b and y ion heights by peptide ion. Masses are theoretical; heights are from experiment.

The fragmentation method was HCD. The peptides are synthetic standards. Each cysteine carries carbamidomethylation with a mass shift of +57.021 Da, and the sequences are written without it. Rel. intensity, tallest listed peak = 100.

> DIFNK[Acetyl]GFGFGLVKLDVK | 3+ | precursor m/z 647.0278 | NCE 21
229.1183 Th, 20.0 (b2+)
246.1812 Th, 14.0 (y2+)
376.1867 Th, 6.0 (b3+)
490.2296 Th, 4.0 (b4+)
538.3292 Th, 6.0 (y10++)
611.8633 Th, 4.0 (y11++)
640.3741 Th, 39.0 (y12++)
660.3351 Th, 8.0 (b5+)
725.4268 Th, 19.0 (y13++)
733.3956 Th, 5.0 (b13++)
782.4483 Th, 44.0 (y14++)
847.4510 Th, 11.0 (b15++)
855.9825 Th, 100.0 (y15++)

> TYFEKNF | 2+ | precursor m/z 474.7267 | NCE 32
166.0863 Th, 23.0 (y1+)
265.1183 Th, 57.0 (b2+)
280.1292 Th, 23.0 (y2+)
408.2242 Th, 100.0 (y3+)
537.2667 Th, 53.0 (y4+)
684.3351 Th, 83.0 (y5+)
783.3672 Th, 8.0 (b6+)

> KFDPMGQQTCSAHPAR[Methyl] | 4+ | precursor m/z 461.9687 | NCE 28
179.1159 Th, 7.0 (y3++)
189.1346 Th, 21.0 (y1+)
247.6453 Th, 9.0 (y4++)
260.1717 Th, 3.0 (y2+)
276.1707 Th, 3.0 (b2+)
283.1639 Th, 4.0 (y5++)
326.6799 Th, 14.0 (y6++)
338.6598 Th, 2.0 (b6++)
357.2245 Th, 100.0 (y3+)
391.1976 Th, 34.0 (b3+)
406.6952 Th, 36.0 (y7++)
457.2191 Th, 49.0 (y8++)
485.5591 Th, 3.0 (y13+++)
488.2504 Th, 64.0 (b4+)
494.2834 Th, 38.0 (y4+)
521.2484 Th, 21.0 (y9++)
565.3205 Th, 18.0 (y5+)
597.2575 Th, 4.0 (b10++)
613.7884 Th, 19.0 (y11++)
619.2908 Th, 45.0 (b5+)
652.3525 Th, 33.0 (y6+)
676.3123 Th, 23.0 (b6+)
804.3709 Th, 10.0 (b7+)
812.3832 Th, 20.0 (y7+)
913.4308 Th, 14.0 (y8+)